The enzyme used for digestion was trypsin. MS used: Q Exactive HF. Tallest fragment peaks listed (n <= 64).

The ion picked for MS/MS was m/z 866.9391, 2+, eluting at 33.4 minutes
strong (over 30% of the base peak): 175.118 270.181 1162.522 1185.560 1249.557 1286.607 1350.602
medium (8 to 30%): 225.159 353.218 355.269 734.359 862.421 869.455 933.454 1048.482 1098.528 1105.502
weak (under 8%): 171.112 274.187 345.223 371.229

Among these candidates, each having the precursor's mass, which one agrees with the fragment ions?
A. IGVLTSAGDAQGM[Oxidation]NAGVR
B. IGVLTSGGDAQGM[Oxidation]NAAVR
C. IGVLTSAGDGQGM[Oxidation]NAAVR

Final answer: B, IGVLTSGGDAQGM[Oxidation]NAAVR. The b and y ions that match come to 7 for A, 13 for B and 10 for C.

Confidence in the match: 99%
Ion assignments:
  175.118 y1
  274.187 y2
  345.223 y3
  734.359 y7
  862.421 y8
  933.454 y9
  1048.482 y10
  1105.502 y11
  1162.522 y12
  1249.557 y13
  1350.602 y14
  171.112 b2
  270.181 b3
  869.455 y9-CH4SO
  1098.528 y12-CH4SO
  1286.607 y14-CH4SO
  1185.560 b13-H2O
  371.229 internal-GVLT